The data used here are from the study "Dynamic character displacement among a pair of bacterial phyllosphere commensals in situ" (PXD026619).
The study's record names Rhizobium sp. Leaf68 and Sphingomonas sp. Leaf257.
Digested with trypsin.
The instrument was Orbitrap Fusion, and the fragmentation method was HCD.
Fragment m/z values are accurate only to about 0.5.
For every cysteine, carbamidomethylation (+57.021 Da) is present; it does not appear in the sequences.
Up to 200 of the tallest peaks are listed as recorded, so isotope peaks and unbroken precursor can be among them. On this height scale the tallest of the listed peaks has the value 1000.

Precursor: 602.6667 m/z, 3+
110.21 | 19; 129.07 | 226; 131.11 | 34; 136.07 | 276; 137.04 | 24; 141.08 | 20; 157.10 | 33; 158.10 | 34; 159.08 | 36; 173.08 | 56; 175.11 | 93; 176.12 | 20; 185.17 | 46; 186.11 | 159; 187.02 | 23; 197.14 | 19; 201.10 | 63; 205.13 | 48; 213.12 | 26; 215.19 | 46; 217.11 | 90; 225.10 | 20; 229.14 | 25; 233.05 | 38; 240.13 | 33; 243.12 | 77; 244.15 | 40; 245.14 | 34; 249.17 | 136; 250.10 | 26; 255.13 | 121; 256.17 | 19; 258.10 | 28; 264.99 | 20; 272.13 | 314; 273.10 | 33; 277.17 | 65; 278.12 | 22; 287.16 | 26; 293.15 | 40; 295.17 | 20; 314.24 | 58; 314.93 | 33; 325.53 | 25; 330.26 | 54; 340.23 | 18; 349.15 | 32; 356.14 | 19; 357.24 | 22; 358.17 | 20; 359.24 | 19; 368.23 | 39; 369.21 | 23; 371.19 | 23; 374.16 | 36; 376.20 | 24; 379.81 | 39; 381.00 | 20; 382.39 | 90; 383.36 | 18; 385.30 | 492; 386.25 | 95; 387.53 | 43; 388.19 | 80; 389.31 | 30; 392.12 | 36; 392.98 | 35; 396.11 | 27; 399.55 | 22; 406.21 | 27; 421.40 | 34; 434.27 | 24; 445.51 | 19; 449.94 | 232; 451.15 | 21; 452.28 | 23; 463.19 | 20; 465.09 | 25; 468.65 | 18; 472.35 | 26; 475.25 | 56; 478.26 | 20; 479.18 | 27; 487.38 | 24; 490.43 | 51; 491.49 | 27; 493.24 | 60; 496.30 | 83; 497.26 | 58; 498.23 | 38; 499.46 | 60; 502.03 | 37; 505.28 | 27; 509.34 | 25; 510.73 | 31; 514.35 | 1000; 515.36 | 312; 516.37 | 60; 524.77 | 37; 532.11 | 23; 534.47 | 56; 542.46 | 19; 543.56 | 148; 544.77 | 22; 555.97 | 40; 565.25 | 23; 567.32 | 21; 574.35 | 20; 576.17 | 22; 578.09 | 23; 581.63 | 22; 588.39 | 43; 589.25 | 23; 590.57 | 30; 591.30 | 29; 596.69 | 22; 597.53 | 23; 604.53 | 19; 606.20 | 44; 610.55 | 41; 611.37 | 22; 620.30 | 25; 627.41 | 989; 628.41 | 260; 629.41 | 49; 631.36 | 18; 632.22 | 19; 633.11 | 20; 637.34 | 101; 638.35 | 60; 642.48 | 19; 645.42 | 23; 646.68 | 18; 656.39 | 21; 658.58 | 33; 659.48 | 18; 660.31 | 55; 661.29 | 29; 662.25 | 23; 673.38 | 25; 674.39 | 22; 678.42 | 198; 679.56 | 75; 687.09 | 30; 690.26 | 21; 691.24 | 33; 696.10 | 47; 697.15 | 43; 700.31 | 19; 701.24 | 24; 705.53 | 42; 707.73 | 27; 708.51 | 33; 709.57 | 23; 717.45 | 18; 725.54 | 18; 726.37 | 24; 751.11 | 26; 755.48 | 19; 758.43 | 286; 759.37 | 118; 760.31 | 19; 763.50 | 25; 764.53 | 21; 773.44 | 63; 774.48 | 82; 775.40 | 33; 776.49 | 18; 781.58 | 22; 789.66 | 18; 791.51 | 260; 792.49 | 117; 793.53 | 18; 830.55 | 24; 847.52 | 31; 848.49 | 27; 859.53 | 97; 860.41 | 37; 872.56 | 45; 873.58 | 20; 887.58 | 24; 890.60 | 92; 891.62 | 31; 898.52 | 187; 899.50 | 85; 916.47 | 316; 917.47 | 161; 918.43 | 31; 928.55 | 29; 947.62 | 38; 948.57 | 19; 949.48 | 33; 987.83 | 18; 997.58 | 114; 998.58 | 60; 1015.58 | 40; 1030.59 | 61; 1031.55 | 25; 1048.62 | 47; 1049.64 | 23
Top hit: GKTVEYLVGTMIELPR [very strong]
Modifications: none | Calculated mass: 1804.9757 Da | Share of listed intensity explained: 52% | Cleavages seen: 12 of 15 | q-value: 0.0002
Fragment matches:
m/z 514.35: y4+
m/z 627.41: y5+
m/z 385.30: y3+
m/z 916.47: y8+
m/z 272.13: y2+
m/z 758.43: y6+
m/z 136.07: imm Y
m/z 791.51: b7+
m/z 628.41: y5+ isotope
m/z 449.94: y8-H2O++
m/z 678.42: b6+
m/z 898.52: y8-H2O+
m/z 917.47: y8+ isotope
m/z 186.11: b2+
m/z 255.13: y2-NH3+
m/z 759.37: y6+ isotope
m/z 792.49: b7+ isotope
m/z 997.58: y9-H2O+
m/z 637.34: y11-H2O++
m/z 859.53: y7+
m/z 175.11: y1+
m/z 890.60: b8+
m/z 899.50: y8-H2O+ isotope
m/z 496.30: y4-H2O+
m/z 774.48: b7-NH3+
m/z 679.56: b6+ isotope
m/z 1048.62: b10+
m/z 1015.58: y9+
m/z 947.62: b9+
m/z 860.41: y7+ isotope
m/z 775.40: b7-NH3+ isotope
m/z 891.62: b8+ isotope
m/z 287.16: b3+
m/z 1049.64: b10+ isotope
m/z 948.57: b9+ isotope